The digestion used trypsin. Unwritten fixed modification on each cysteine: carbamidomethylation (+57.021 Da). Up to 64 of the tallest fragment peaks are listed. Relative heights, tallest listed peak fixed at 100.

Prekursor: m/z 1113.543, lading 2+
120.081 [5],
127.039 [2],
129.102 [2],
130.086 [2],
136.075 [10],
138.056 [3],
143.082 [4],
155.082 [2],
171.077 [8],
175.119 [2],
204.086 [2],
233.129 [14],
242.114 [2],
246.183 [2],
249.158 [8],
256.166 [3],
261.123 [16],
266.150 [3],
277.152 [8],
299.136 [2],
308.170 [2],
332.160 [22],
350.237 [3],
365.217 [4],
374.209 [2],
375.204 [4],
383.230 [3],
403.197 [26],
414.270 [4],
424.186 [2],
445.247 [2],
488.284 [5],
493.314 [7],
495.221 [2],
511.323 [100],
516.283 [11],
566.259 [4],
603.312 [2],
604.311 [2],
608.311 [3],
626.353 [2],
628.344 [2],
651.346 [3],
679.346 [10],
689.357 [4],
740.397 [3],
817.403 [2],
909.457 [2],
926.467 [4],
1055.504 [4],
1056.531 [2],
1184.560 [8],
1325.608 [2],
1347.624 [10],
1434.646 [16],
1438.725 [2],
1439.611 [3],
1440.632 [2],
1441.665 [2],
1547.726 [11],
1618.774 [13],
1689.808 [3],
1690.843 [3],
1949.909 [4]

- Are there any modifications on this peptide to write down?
  The answer is no.

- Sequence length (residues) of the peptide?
  Peptide length = 19 residues.

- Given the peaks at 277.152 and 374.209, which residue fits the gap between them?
  The gap comes to 97.057. The residue that fits is proline (P), residue mass 97.053.

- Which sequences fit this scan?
  1) IYPYAAISYEEWNDPPAVK: firm

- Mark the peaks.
  y1-H2O	129.102
y1-NH3	130.086
immonium Y	136.075
internal-AA	143.082
internal-YP-CO	233.129
y2	246.183
a2	249.158
internal-AAI	256.166
internal-YP	261.123
internal-PPA	266.150
b2	277.152
internal-PYA	332.160
internal-PPAV	365.217
b3	374.209
internal-PYAA	403.197
y4	414.270
internal-YPY	424.186
internal-YPYA	495.221
y5	511.323
internal-PYAAI	516.283
internal-PYAAIS	603.312
b5	608.311
y6	626.353
a6	651.346
b6	679.346
y7	740.397
y8-NH3	909.457
y8	926.467
y9	1055.504
y10	1184.560
y11	1347.624
y12	1434.646
y13	1547.726
y14	1618.774
y15	1689.808
y17	1949.909